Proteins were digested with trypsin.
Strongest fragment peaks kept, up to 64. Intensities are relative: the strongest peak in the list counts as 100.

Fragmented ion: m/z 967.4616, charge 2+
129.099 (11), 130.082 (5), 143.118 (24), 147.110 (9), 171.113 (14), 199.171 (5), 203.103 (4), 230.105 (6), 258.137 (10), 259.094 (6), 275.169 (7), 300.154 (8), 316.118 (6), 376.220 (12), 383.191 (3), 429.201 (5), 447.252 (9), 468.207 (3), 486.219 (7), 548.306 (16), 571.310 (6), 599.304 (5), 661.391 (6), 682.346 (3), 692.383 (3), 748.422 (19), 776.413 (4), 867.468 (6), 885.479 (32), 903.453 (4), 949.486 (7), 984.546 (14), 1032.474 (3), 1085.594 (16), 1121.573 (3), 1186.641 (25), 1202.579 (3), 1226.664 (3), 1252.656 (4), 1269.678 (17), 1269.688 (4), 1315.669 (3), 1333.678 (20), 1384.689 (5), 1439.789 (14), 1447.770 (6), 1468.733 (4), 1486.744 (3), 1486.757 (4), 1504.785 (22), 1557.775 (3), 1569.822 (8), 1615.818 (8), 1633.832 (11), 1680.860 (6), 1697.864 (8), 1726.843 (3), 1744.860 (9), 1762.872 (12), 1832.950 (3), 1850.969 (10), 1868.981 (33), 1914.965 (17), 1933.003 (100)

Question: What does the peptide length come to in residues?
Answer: It has 18 residues.

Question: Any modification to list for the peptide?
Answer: Modifications to report: none.

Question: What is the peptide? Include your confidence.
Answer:
1) GIEEGLMTTVHSMTATQK | good

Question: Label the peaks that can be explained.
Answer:
y1 147.110
y2 275.169
y3 376.220
y4 447.252
y5 548.306
b2 171.113
b3 300.154
b4 429.201
b5 486.219
b6 599.304
b5-H2O 468.207
a2 143.118
a6 571.310

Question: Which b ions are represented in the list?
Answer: b2, b3, b4, b5 and b6.